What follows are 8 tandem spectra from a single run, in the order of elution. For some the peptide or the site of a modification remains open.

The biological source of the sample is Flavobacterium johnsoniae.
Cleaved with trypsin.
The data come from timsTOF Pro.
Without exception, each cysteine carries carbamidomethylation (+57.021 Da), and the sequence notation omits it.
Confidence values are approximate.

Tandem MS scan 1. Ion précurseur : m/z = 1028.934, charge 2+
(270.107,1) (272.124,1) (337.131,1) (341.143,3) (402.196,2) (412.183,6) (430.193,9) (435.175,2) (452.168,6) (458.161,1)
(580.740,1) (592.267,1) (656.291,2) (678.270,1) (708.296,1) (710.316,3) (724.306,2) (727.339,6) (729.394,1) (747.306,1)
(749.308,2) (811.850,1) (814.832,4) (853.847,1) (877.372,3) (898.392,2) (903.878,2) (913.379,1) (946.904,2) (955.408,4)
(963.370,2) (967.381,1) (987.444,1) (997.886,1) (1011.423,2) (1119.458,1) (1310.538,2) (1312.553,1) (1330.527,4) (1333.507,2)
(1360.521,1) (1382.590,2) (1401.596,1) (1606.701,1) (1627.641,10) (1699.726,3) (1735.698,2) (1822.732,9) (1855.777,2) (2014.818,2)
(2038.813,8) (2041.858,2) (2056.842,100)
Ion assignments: {"y4": 435.175, "y7": 724.306, "y13": 1330.527, "y16": 1627.641, "b5": 430.193, "b7": 656.291, "b8": 727.339, "b19": 1822.732, "b4-18": 341.143, "b5-18": 412.183, "a5": 402.196, "precursor": 2056.842}
What it could be:
- AEGTAPEAPAAESESTTEASE, carrying a sodium ion in place of a proton (+21.982 Da) at an undetermined site	0.40

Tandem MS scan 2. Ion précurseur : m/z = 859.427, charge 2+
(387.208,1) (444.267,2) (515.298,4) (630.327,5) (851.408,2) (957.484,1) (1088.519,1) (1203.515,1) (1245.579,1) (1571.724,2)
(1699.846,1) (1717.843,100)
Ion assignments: {"y8": 957.484, "y9": 1088.519, "b4": 444.267, "b5": 515.298, "b6": 630.327, "b14": 1571.724, "precursor": 1717.843}
What it could be:
- KAMLAN[+0.9840]MACSLIEHK	0.90
Modified residues: deamidation on N6

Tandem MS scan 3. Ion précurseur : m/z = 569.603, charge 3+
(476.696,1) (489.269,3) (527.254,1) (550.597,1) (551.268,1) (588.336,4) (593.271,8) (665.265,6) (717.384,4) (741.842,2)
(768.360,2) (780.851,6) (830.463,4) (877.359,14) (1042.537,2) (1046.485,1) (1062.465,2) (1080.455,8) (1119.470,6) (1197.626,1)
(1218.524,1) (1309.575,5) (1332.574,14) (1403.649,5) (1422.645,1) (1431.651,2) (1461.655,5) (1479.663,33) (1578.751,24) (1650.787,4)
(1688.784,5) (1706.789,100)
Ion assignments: {"y4": 489.269, "y5": 588.336, "y6": 717.384, "y7": 830.463, "y9": 1042.537, "y11": 1309.575, "y12": 1422.645, "y13": 1479.663, "y14": 1578.751, "y15(3+)": 550.597, "b7": 665.265, "b9": 877.359, "b11": 1119.470, "b12": 1218.524, "b13": 1332.574, "b14": 1431.651, "y13-18": 1461.655, "a14": 1403.649, "precursor": 1706.789}
What it could be:
- GAVGINDPDIEVNVEK and a potassium ion in place of a proton (+37.956 Da), position not fixed by the fragments	0.90

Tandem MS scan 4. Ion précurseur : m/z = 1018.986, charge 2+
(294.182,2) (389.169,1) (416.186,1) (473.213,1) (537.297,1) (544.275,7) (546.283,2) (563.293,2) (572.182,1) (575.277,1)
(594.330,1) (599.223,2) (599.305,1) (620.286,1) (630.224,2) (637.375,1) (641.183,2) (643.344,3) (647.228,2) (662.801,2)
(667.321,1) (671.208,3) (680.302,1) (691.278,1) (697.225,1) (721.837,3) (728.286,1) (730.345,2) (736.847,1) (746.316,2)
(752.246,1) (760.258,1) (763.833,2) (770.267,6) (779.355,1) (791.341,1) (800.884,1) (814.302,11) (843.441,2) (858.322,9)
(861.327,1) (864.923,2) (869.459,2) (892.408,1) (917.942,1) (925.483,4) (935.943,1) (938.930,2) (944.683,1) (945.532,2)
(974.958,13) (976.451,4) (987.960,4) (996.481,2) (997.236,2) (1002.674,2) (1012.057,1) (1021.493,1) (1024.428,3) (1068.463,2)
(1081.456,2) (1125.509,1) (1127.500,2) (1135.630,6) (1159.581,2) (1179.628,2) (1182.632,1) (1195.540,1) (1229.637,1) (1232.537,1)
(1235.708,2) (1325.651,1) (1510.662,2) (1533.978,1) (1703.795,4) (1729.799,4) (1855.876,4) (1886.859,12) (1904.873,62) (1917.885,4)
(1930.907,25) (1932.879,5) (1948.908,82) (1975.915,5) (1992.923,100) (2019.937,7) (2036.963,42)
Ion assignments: {"y2": 294.182, "y4": 544.275, "y5": 643.344, "y11": 1179.628, "y17(2+)": 917.942, "b8": 858.322, "b10": 1068.463, "precursor": 2036.963}
What it could be:
- MAQTTSDVPITPAGVYSFK + an aluminium ion in place of three protons (+23.958 Da) (site open)	0.40

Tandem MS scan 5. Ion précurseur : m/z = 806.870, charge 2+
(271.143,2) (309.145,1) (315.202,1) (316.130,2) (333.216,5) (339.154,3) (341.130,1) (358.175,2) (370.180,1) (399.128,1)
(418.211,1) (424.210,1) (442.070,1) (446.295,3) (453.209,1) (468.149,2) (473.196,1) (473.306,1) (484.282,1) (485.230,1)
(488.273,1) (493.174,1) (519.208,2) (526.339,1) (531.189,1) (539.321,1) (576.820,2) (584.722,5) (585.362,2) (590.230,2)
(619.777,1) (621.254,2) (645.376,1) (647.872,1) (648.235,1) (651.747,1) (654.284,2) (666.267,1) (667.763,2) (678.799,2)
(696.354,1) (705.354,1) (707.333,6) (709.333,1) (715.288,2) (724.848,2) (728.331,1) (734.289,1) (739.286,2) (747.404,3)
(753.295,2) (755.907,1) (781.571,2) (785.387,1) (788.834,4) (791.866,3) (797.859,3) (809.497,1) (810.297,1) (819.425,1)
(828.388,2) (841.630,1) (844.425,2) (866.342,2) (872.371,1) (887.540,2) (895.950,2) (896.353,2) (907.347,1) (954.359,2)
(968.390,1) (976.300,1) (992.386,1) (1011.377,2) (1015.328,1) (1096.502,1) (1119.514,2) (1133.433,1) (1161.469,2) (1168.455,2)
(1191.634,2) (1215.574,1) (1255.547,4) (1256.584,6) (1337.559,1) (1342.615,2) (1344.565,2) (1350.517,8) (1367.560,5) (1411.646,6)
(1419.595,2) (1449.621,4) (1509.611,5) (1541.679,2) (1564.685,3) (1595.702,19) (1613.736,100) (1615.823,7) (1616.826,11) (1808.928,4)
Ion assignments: {"y3": 333.216, "y4": 446.295, "y10": 1255.547, "y12": 1411.646, "b4": 358.175, "b12": 1367.560, "y3-18": 315.202, "y7-18": 896.353, "y8-18": 1011.377, "y10-17(2+)": 619.777, "b12-17": 1350.517, "b13-17": 1449.621, "precursor-18(2+)": 797.859}
What it could be:
- SNGVILDNWDLSVK and an iron(III) ion in place of three protons (+52.911 Da), position not fixed by the fragments	0.30

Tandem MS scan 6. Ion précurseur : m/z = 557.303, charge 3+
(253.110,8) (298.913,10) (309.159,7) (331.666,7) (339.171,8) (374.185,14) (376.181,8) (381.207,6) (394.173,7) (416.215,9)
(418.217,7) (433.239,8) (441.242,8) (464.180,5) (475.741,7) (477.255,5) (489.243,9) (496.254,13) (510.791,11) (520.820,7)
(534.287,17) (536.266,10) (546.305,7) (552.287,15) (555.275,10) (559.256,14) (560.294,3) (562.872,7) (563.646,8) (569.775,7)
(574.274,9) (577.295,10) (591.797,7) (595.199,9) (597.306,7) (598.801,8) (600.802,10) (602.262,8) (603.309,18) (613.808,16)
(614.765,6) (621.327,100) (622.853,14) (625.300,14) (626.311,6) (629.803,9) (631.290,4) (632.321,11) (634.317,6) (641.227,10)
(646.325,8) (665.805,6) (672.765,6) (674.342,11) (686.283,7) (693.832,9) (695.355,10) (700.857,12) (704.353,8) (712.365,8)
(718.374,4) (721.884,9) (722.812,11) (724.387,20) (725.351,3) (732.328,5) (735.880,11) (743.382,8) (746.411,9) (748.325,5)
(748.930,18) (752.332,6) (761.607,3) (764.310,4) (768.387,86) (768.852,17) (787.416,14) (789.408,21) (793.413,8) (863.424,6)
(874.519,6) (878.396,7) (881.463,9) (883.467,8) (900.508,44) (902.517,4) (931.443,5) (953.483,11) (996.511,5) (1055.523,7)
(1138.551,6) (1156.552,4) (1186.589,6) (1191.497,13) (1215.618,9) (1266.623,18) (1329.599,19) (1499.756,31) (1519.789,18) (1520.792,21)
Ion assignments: {"y4": 433.239, "y5": 534.287, "y6": 621.327, "y7": 768.387, "y8": 881.463, "y8(2+)": 441.242, "y10(2+)": 574.274, "y13(2+)": 743.382, "b7": 789.408, "y4-17": 416.215, "y6-18": 603.309, "y7-17(2+)": 376.181, "y11-18(2+)": 613.808}
What it could be:
- LAIQPELLFSTQGTK + an aluminium ion in place of three protons (+23.958 Da) (site open)	0.90

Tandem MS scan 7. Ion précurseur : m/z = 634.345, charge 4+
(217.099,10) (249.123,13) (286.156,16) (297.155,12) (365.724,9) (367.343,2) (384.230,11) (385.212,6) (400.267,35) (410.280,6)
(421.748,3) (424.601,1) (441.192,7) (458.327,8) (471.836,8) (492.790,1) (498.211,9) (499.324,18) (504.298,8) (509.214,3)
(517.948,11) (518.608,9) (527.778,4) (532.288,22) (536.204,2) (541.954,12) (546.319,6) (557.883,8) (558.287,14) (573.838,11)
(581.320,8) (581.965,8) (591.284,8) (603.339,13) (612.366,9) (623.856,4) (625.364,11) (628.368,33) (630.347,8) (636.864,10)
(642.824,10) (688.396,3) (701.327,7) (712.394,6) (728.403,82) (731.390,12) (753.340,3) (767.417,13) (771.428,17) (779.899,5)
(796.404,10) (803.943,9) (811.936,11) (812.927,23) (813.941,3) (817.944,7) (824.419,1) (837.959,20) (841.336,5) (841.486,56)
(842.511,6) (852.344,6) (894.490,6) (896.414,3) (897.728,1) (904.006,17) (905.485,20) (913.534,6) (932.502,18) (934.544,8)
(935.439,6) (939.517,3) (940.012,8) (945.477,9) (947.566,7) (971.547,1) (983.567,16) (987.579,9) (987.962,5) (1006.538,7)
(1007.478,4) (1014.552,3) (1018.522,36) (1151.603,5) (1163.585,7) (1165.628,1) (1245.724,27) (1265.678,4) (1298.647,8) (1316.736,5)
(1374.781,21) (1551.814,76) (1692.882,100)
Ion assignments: none made
What it could be: not identified

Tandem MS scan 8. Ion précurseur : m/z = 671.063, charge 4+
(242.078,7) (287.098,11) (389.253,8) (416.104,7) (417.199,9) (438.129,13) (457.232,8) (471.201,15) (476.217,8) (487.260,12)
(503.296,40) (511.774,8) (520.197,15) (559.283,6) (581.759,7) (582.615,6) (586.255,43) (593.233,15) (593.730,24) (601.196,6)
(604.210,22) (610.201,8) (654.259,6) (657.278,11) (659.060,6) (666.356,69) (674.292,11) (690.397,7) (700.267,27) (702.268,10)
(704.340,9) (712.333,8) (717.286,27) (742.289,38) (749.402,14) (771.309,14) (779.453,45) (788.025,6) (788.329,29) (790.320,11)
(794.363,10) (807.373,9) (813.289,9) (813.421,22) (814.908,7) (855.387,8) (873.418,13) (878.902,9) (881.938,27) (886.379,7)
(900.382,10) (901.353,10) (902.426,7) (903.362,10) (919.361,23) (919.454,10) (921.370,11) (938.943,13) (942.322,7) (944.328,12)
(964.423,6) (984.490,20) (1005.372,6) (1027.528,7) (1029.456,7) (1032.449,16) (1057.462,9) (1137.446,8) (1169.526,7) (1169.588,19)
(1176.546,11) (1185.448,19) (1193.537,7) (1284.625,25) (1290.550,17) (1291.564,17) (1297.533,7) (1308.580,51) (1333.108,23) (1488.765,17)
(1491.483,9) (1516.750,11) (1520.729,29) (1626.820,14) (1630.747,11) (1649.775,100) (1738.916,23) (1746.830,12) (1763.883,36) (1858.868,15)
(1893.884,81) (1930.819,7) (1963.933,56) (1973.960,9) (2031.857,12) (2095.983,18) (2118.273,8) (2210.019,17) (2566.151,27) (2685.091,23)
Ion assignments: {"y4": 389.253, "y5": 503.296, "y6": 666.356, "y7": 779.453, "y9(2+)": 511.774, "y10": 1169.588, "y11": 1308.580, "y12(2+)": 704.340, "y13": 1520.729, "y14": 1649.775, "y15(2+)": 881.938, "y16": 1893.884, "y18": 2095.983, "b6": 586.255, "b7": 717.286, "b8": 788.329, "b9": 919.361, "b10": 1032.449, "y11-18": 1290.550, "y11-17": 1291.564, "y15-17(2+)": 873.418, "y16-17(2+)": 938.943, "b7-17": 700.267, "b8-17": 771.309, "b9-18": 901.353, "internal GDN": 287.098, "internal MIEL": 487.260}
What it could be:
- LGDNADMAMIELVDFNELYNGGKK with an aluminium ion in place of three protons (+23.958 Da); the site is not settled	0.90